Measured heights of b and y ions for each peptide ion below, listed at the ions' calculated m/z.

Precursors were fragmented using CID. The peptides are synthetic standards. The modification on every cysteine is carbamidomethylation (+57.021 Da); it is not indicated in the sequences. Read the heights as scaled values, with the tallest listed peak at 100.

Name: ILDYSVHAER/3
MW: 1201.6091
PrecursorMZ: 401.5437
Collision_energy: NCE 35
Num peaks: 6
227.175 9 b(2)
349.683 2 y(6)²⁺
431.214 7 y(7)²⁺
488.728 100 y(8)²⁺
512.258 1 y(4)
545.270 17 y(9)²⁺

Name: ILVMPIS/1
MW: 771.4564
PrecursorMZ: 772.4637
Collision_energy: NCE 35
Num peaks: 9
227.175 5 b(2)
316.187 100 y(3)
326.244 27 b(3)
447.227 41 y(4)
457.284 33 b(4)
546.296 13 y(5)
554.337 15 b(5)
659.380 6 y(6)
667.421 60 b(6)

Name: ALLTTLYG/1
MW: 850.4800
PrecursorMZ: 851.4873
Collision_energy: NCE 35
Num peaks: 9
298.213 2 b(3)
399.260 2 b(4)
453.234 3 y(4)
500.308 11 b(5)
554.282 5 y(5)
613.392 88 b(6)
667.366 5 y(6)
776.455 100 b(7)
780.450 3 y(7)

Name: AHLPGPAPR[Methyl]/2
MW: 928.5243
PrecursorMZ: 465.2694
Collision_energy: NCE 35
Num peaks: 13
189.135 2 y(1)
209.103 21 b(2)
210.124 2 b(4)²⁺
304.679 4 y(6)²⁺
322.187 81 b(3)
322.679 8 b(7)²⁺
361.221 6 y(7)²⁺
429.751 2 y(8)²⁺
454.277 2 y(4)
511.299 2 y(5)
608.352 100 y(6)
721.436 20 y(7)
741.404 2 b(8)

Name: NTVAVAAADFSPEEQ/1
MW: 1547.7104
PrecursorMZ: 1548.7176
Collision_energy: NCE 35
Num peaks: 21
485.272 2 b(5)
502.214 24 y(4)
556.309 5 b(6)
589.246 14 y(5)
627.346 5 b(7)
698.383 13 b(8)
736.315 6 y(6)
813.410 21 b(9)
851.342 10 y(7)
922.379 29 y(8)
960.479 39 b(10)
993.416 22 y(9)
1047.510 100 b(11)
1064.453 33 y(10)
1144.563 1 b(12)
1163.521 14 y(11)
1234.559 21 y(12)
1273.606 13 b(13)
1333.627 7 y(13)
1402.649 60 b(14)
1434.675 4 y(14)

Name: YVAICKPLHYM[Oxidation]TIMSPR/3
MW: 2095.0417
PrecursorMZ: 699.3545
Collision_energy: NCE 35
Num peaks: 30
263.139 8 b(2)
334.176 9 b(3)
359.204 2 y(3)
447.260 2 b(4)
490.244 4 y(4)
507.741 3 y(8)²⁺
541.794 3 b(9)²⁺
576.270 4 y(9)²⁺
603.328 4 y(5)
607.291 3 b(5)
623.326 4 b(10)²⁺
632.812 2 y(10)²⁺
681.339 24 y(11)²⁺
704.376 4 y(6)
735.386 1 b(6)
745.386 15 y(12)²⁺
747.368 2 b(12)²⁺
803.910 3 b(13)²⁺
825.402 55 y(13)²⁺
851.411 5 y(7)
869.430 1 b(14)²⁺
881.944 29 y(14)²⁺
912.946 1 b(15)²⁺
917.462 100 y(15)²⁺
945.523 1 b(8)
966.996 3 y(16)²⁺
1014.475 5 y(8)
1082.582 4 b(9)
1151.534 1 y(9)
1361.670 4 y(11)